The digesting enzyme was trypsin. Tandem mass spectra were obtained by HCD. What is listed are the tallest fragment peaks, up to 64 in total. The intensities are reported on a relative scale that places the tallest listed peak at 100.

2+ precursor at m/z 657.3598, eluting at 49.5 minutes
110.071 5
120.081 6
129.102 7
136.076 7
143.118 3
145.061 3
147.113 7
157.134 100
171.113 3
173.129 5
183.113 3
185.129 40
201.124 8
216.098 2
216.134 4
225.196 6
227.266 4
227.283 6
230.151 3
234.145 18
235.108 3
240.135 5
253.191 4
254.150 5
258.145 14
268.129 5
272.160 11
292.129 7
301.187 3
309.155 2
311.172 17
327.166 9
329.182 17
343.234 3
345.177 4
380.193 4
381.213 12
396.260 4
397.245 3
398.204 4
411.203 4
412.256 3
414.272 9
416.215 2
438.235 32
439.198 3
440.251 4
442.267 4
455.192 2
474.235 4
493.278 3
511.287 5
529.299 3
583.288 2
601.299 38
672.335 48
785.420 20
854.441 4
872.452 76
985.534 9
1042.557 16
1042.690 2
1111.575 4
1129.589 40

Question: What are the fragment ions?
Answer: immonium F = 120.081 | y1-H2O+ = 129.102 | immonium Y = 136.076 | GI-CO internal = 143.118 | SG internal = 145.061 | y1+ = 147.113 | a2+ = 157.134 | GI internal = 171.113 | LS-CO internal = 173.129 | LS-H2O internal = 183.113 | b2+ = 185.129 | LS internal = 201.124 | y2-H2O+ = 216.134 | y2+ = 234.145 | AY internal = 235.108 | LSG-H2O internal = 240.135 | b3-H2O+ = 254.150 | LSG internal = 258.145 | b3+ = 272.160 | AYG internal = 292.129 | a4+ = 301.187 | b4-H2O+ = 311.172 | b4+ = 329.182 | SGIS internal = 345.177 | y3+ = 381.213 | a5+ = 414.272 | y4+ = 438.235 | AYGF internal = 439.198 | b5+ = 442.267 | YGFS internal = 455.192 | b6-H2O+ = 511.287 | b6+ = 529.299 | y5-H2O+ = 583.288 | y5+ = 601.299 | y6+ = 672.335 | y7+ = 785.420 | y8-H2O+ = 854.441 | y8+ = 872.452 | y9+ = 985.534 | y10+ = 1042.557 | y11-H2O+ = 1111.575 | y11+ = 1129.589

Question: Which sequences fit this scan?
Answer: ALSGISIAYGFSK 99%

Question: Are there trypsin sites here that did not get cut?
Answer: Zero missed sites.

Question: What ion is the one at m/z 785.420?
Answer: Ion: y7+. m/z: 785.420. Corresponds to the last 7 residues (IAYGFSK), charge 1+.